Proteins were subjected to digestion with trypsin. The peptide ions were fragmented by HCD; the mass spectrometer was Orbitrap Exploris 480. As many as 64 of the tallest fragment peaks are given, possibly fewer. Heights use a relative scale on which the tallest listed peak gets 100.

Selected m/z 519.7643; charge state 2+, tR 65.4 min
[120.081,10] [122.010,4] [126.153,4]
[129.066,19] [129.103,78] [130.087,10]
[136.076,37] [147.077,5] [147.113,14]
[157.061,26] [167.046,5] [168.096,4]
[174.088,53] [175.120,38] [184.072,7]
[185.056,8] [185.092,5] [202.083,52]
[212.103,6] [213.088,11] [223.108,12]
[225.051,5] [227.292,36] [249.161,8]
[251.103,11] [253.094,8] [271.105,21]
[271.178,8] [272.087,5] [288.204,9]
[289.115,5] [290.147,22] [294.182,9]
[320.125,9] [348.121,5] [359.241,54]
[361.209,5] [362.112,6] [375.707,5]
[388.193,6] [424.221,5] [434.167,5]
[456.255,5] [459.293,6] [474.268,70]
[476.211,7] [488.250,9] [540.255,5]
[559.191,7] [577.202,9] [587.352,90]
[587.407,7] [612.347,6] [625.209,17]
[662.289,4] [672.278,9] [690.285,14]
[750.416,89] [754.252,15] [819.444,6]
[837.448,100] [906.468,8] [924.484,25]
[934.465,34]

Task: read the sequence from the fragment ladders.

The neutral mass is 1037.514 Da for the 2+ precursor at m/z 519.7643.

y series, reading in from the C-terminus, initial value water plus a proton (19.018):
y1 175.120: +156.102 = R
y2 288.204: +113.084 = L/I
y3 359.241: +71.037 = A
y4 474.268: +115.027 = D
y5 587.352: +113.084 = L/I
y6 750.416: +163.064 = Y
y7 837.448: +87.032 = S
y8 924.484: +87.036 = S
MH+ minus the last y ion: 114.04 = N

Start at 1.007 (a proton) and follow the b series from the N-terminus:
b2 202.083: +201.076 = a gap that could be N + S
b3 289.115: +87.032 = S

Sequence matched: NSSYLDALR (theoretical mass 1037.514 Da). Telling L from I takes more than these masses.

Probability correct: 0.99
Annotation: 136.076 is Y immonium | 174.088 is a2 | 175.120 is y1 | 184.072 is b2-H2O | 185.056 is b2-NH3 | 202.083 is b2 | 223.108 is internal-SY-CO | 251.103 is internal-SY | 271.105 is b3-H2O | 271.178 is y2-NH3 | 272.087 is b3-NH3 | 288.204 is y2 | 289.115 is b3 | 294.182 is y5++ | 359.241 is y3 | 375.707 is y6++ | 434.167 is b4-H2O | 456.255 is y4-H2O | 474.268 is y4 | 587.352 is y5 | 750.416 is y6 | 819.444 is y7-H2O | 837.448 is y7 | 906.468 is y8-H2O | 924.484 is y8